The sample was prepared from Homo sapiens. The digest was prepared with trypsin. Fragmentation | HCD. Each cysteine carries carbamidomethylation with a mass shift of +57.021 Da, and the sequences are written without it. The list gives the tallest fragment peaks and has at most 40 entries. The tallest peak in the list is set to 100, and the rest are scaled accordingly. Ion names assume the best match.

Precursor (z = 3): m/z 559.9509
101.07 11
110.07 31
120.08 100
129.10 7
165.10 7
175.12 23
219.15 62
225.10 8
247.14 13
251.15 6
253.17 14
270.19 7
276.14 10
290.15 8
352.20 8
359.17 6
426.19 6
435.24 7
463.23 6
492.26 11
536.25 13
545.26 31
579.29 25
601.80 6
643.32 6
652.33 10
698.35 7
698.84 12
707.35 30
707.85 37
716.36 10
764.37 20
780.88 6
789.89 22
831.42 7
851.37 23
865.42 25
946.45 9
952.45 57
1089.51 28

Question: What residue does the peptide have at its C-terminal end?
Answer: The residue is arginine (R).

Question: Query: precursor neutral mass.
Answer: First m/z − 1.00728, then × 3: 1676.831 Da.

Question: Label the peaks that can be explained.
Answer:
mz,ion
101.07,immonium Q
110.07,immonium H
120.08,immonium F
175.12,y1
219.15,a2
225.10,internal-HS
247.14,b2
251.15,internal-LH
276.14,internal-FQ
290.15,y5++
352.20,internal-TLH
492.26,y4
536.25,y10-H2O++
545.26,y10++
579.29,y5
601.80,y11++
643.32,y12-H2O++
652.33,y12++
707.35,y6
707.85,y13-NH3++
716.36,y13++
764.37,y7
780.88,y14-H2O++
789.89,y14++
865.42,y8
952.45,y9
1089.51,y10

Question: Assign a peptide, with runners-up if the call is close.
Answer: VFQTLHSTGQSSMVR
Est. probability: 99%
Runners-up: nothing close

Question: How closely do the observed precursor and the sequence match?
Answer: The m/z calculates to 559.9508, so the error is +0.3 ppm.

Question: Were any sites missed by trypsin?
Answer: Missed sites: 0.

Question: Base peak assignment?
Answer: Ion immonium F is the peak at m/z 120.08: the immonium ion of phenylalanine.